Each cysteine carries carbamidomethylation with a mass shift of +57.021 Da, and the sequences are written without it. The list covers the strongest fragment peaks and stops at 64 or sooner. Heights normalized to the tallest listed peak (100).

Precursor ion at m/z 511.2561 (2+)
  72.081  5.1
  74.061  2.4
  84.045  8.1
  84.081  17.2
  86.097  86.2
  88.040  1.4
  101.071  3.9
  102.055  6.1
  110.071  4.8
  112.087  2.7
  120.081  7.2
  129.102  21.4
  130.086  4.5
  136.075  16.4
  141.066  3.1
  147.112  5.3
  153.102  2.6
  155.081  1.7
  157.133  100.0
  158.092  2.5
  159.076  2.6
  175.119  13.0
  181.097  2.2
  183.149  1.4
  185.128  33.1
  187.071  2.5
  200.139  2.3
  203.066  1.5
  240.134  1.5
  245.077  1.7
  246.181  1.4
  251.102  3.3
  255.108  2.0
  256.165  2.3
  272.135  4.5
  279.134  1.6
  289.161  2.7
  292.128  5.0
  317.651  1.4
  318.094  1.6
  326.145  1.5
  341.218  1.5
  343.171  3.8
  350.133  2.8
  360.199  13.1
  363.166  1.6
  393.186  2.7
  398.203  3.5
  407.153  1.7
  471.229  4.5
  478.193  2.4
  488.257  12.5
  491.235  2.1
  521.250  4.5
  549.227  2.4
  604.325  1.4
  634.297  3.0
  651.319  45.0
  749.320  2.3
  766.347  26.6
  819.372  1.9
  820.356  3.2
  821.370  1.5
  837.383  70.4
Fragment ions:
- 175.119: y1
- 289.161: y2
- 360.199: y3
- 488.257: y4
- 651.319: y5
- 766.347: y6
- 837.383: y7
- 185.128: b2
- 256.165: b3
- 158.092: y1-NH3
- 272.135: y2-NH3
- 343.171: y3-NH3
- 471.229: y4-NH3
- 634.297: y5-NH3
- 317.651: y5-NH3++
- 749.320: y6-NH3
- 819.372: y7-H2O
- 820.356: y7-NH3
- 157.133: a2
- 159.076: int AD-CO
- 187.071: int AD
- 292.128: int YQ
- 350.133: int ADY
- 363.166: int YQA
- 407.153: int DYQ
- 478.193: int ADYQ
- 84.045: Q-NH3 immonium
- 86.097: L/I immonium
- 88.040: D immonium
- 101.071: Q immonium
- 112.087: R-NH3 immonium
- 136.075: Y immonium
Assignment: AIADYQANR [0.99]
Chemical formula: C43H68N14O15 | Monoisotopic mass: 1020.4989 Da | Precursor error: -1.2 ppm | Intensity explained: 80% | Backbone bonds with an ion: 7 of 8 | Protein match: Phosphoinositide phospholipase C (MEDL_50967, A0A8S3U4V6) | Precursor neutral mass: 1020.498 Da | Stretches of unproven order: A1-I2

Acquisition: Sample origin: Mytilus edulis. Recorded for this sample: material: digestive gland mitochondria; extract: phosphoprotein enrichment; treatment: hypoxia-reoxygenation (10 min anoxia, 15 min reoxygenation). Proteolysis was carried out with trypsin. Tandem mass spectra were obtained on Q Exactive.